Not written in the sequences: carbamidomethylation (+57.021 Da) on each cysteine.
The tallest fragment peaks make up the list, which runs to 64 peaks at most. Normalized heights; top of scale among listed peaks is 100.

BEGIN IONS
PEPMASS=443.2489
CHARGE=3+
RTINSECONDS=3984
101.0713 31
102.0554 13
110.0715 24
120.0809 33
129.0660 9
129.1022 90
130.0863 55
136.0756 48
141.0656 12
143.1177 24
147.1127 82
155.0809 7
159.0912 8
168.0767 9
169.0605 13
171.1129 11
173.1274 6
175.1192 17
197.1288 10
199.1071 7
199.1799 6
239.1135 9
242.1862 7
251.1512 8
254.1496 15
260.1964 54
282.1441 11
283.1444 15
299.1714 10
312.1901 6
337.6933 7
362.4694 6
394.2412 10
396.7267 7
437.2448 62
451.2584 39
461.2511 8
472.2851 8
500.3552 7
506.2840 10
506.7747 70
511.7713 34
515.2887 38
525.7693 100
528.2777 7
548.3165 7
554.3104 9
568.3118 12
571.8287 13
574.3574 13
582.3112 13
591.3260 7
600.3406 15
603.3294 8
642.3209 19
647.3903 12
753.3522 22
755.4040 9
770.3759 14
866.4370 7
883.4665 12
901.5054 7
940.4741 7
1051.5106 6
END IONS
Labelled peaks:
m/z 147.1127: y1
m/z 260.1964: y2
m/z 337.6933: y5^2+
m/z 394.2412: y6^2+
m/z 901.5054: y7
m/z 451.2584: y7^2+
m/z 515.2887: y8^2+
m/z 571.8287: y9^2+
m/z 600.3406: y10^2+
m/z 299.1714: b3
m/z 129.1022: y1-H2O
m/z 130.0863: y1-NH3
m/z 242.1862: y2-H2O
m/z 506.2840: y8-H2O^2+
m/z 506.7747: y8-NH3^2+
m/z 168.0767: b2-H2O
m/z 169.0605: b2-NH3
m/z 282.1441: b3-NH3
m/z 396.7267: b7-H2O^2+
m/z 461.2511: b8-H2O^2+
m/z 1051.5106: b9-NH3
m/z 525.7693: b9-H2O^2+
m/z 582.3112: b10-H2O^2+
m/z 101.0713: a1
m/z 437.2448: parent-H2O^3+
m/z 143.1177: internal GL-CO
m/z 171.1129: internal GL
m/z 528.2777: internal LREE
m/z 102.0554: Imm-E
Shortlist:
1. QGLQNLREEIK (very strong)
Modifications: none | Chemical formula: C56H98N18O19 | Bond coverage: 8 of 10 | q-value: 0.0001 | Taxon: Mus musculus | Residues whose order the peaks leave open: R7-E9

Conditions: The origin of the sample is Mus musculus. Sample details: genotype: wild type; material: intestine; extract: integral membrane fraction (carbonate-extracted); time: adult. The digest was prepared with trypsin.